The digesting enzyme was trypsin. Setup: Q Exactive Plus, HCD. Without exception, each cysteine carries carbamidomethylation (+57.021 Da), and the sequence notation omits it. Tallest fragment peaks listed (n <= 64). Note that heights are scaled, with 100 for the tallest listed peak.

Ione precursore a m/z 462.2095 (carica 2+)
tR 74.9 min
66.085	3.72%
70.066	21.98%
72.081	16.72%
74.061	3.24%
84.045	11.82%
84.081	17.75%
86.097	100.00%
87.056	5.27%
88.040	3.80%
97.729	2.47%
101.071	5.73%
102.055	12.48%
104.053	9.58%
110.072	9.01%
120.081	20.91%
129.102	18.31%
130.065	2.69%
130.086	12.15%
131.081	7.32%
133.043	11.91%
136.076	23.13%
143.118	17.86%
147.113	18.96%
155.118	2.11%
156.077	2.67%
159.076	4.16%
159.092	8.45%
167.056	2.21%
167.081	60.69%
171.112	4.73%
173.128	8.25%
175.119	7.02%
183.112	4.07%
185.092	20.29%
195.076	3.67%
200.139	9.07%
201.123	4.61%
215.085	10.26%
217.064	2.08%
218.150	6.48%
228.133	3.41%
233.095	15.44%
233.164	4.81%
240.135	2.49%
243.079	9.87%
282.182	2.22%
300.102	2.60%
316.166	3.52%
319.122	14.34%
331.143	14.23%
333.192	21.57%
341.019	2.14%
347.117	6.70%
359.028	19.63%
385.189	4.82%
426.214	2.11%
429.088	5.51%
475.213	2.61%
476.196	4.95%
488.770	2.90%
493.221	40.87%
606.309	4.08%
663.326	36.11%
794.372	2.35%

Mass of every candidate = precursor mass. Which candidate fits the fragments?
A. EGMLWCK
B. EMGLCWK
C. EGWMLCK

Result: B, EMGLCWK.

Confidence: 99%
Assignments:
m/z 147.11: y1
m/z 333.19: y2
m/z 493.22: y3
m/z 606.31: y4
m/z 663.33: y5
m/z 794.37: y6
m/z 129.10: y1-18
m/z 130.09: y1-17
m/z 316.17: y2-17
m/z 475.21: y3-18
m/z 476.20: y3-17
m/z 243.08: b2-18
m/z 300.10: b3-18
m/z 102.06: a1
m/z 233.10: a2
m/z 143.12: int. GL-28
m/z 171.11: int. GL
m/z 319.12: int. CW-28
m/z 331.14: int. GLC
m/z 347.12: int. CW
m/z 84.05: Imm-E-18
m/z 84.08: Imm-K-17
m/z 86.10: Imm-L/I
m/z 104.05: Imm-M
m/z 133.04: Imm-C(cam)
m/z 159.09: Imm-W